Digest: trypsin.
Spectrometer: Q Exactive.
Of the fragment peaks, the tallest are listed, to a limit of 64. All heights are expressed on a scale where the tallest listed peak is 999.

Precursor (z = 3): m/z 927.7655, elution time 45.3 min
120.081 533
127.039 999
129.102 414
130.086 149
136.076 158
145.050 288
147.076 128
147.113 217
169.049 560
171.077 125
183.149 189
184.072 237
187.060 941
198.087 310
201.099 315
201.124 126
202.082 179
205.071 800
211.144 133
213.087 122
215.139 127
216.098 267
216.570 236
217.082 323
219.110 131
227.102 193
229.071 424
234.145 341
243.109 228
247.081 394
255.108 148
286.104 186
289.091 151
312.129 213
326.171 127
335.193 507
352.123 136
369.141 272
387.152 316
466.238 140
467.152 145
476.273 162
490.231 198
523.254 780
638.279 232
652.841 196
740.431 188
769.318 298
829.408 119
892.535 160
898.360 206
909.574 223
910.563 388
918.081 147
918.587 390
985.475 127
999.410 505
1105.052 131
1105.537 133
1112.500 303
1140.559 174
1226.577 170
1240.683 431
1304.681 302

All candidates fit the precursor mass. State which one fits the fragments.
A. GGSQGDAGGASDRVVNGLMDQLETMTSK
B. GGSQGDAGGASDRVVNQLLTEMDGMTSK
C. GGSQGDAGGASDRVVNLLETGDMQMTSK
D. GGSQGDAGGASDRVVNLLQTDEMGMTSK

B (GGSQGDAGGASDRVVNQLLTEMDGMTSK). Series b and y, matched ions: 8 for A, 13 for B, 8 for C and 11 for D.

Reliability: secure
Fragment annotation:
y1-H2O	129.102
y1-NH3	130.086
y1	147.113
b3-H2O	184.072
internal-GAS-H2O	198.087
b3	202.082
internal-GAS	216.098
y2	234.145
b4-H2O	312.129
y3	335.193
y4	466.238
y5	523.254
y6	638.279
y7	769.318
y8	898.360
y9	999.410
y10	1112.500
y22++	1140.559
y24++	1226.577